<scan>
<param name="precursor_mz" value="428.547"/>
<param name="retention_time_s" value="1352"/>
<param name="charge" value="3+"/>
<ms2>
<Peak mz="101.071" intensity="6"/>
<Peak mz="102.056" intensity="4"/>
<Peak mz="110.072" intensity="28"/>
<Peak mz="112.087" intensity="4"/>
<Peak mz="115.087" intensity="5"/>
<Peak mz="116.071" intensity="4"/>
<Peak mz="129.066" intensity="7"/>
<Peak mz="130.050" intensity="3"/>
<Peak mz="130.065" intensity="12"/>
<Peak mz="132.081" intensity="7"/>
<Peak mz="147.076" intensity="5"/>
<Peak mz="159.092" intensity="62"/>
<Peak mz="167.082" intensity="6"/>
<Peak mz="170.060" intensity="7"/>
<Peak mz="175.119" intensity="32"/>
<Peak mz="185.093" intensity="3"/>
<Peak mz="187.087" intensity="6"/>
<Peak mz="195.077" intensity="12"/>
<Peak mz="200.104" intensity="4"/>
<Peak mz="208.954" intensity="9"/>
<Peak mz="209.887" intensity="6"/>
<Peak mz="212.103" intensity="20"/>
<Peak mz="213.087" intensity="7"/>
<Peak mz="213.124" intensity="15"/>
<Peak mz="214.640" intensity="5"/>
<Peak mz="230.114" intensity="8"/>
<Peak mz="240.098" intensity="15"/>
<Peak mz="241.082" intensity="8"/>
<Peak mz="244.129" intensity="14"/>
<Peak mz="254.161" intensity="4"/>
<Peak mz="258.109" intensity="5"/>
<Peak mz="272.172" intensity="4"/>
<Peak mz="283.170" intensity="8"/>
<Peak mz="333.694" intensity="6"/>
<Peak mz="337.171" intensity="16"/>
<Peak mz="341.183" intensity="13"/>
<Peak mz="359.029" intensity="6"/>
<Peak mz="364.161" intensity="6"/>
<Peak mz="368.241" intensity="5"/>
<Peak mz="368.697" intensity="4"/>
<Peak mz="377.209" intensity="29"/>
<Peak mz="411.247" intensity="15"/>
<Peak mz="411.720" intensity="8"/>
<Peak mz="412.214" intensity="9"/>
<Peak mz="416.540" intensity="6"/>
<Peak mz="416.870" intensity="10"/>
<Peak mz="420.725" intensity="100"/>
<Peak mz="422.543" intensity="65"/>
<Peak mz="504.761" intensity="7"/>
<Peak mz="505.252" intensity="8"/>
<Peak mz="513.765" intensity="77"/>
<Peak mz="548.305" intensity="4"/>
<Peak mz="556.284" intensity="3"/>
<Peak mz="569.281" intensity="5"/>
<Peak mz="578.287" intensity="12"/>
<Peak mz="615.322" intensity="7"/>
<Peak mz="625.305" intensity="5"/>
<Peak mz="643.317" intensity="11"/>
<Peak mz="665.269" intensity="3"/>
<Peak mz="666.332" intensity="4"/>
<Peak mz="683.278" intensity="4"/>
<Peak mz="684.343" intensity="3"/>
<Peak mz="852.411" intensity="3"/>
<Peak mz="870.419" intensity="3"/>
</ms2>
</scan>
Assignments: y1 +R (175.119) | y3²⁺ +PR (214.640) | y4²⁺ +H (283.170) | y5²⁺ +T (333.694) | y6²⁺ +S (377.209) | y7²⁺ +S (420.725) | y8²⁺ +W (513.765) | y9²⁺ +E (578.287) | b2 +QE (258.109) | y3-NH3 (411.247) | y4-NH3 (548.305) | y6-NH3²⁺ (368.697) | y7-H2O²⁺ (411.720) | y7-NH3²⁺ (412.214) | y8-H2O²⁺ (504.761) | y8-NH3²⁺ (505.252) | y9-H2O²⁺ (569.281) | b2-H2O (240.098) | b2-NH3 (241.082) | a1 (101.071) | a2 (230.114) | prec-H2O³⁺ (422.543) | int. PR (254.161) | imm. E (102.056) | imm. H (110.072) | imm. R-NH3 (112.087) | imm. W (159.092)
ID: QEWSSTHPRR (confidence 99%)
Elemental formula: C54H82N20O17
Bond coverage: 8 of 9
Protein: Cornulin (CRNN, Q9UBG3)
Protein positions: 415-424
Taxon: Homo sapiens
Order not fixed by the main ion series: P8-R9

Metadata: Taxon: Homo sapiens. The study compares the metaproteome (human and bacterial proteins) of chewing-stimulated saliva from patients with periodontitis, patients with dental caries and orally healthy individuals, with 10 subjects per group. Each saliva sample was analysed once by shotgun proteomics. Sample conditions: material: stimulated saliva; extract: LysC and trypsin digest; method: nano-LC C18 reversed phase, Q Exactive HF, top12 DDA HCD. enzyme=trypsin. Frag. method: HCD.